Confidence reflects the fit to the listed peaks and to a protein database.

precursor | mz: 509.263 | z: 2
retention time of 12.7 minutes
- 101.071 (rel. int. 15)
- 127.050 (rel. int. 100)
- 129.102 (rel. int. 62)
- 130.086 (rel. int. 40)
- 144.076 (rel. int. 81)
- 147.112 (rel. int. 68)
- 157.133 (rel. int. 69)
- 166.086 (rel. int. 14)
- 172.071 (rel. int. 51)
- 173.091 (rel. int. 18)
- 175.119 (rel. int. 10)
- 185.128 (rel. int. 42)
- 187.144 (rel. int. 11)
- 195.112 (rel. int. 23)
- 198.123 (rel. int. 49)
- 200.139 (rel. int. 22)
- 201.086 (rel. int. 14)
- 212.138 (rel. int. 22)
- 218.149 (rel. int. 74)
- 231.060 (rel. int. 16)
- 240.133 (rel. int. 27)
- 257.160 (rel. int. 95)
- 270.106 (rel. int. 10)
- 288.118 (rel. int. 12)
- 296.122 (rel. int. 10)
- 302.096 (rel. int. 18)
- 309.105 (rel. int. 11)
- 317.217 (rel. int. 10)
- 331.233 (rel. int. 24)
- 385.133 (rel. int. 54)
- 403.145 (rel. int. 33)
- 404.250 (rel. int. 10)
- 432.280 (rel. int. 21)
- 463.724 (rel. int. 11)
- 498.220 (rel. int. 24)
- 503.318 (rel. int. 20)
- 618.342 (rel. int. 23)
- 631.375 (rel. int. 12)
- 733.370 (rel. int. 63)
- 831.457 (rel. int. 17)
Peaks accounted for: 147.112 y1 +K, 218.149 y2 +A, 331.233 y3 +I, 432.280 y4 +T, 503.318 y5 +A, 618.342 y6 +D, 733.370 y7 +D, 172.071 b1 +[Carbamidomethyl]-N, 129.102 y1-18, 130.086 y1-17, 200.139 y2-18, 144.076 a1, 257.160 a2, 157.133 internal IA-28, 173.091 internal AT, 185.128 internal IA, 231.060 internal DD, 270.106 internal DAT-18, 288.118 internal DAT, 302.096 internal DDA, 403.145 internal DDAT
Assignment: [Carbamidomethyl]-NLDDATIAK (prob. 90%)
Mods: carbamidomethylation on the N-terminus; Calculated monoisotopic mass: 1016.5138 Da; Intensity explained: 66%; Bonds covered: 8 of 8; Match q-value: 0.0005

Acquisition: Protease for the digest: trypsin. Instrument used: Q Exactive HF. Fragmentation used: HCD.